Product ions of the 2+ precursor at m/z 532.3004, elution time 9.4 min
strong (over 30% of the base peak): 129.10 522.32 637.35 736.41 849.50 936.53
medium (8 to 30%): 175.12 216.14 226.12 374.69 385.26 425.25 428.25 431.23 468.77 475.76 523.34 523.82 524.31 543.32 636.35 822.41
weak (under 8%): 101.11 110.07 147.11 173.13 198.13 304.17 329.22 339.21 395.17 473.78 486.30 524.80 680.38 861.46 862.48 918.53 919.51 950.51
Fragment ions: y4 (428.25); y7 (822.41); y8 (950.51); y8^2 (475.76); b5 (636.35); b7 (861.46); b7^2 (431.23); imm(K) (101.11); imm(H) (110.07)
Call: IKEQHPQLA
P(correct): 0.70
Could also be: none found
Observed mass: 1062.586 Da

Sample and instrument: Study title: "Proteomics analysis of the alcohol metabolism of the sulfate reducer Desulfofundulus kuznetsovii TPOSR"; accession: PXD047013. The sample originates from Desulfofundulus sp. TPOSR. Conditions of this sample: strain: TPOSR (DSM 110707); genome: GCF_011393055.1; material: cells; time: mid-exponential phase. Digestion protease: trypsin. Which instrument and fragmentation? Orbitrap Exploris 480 and HCD.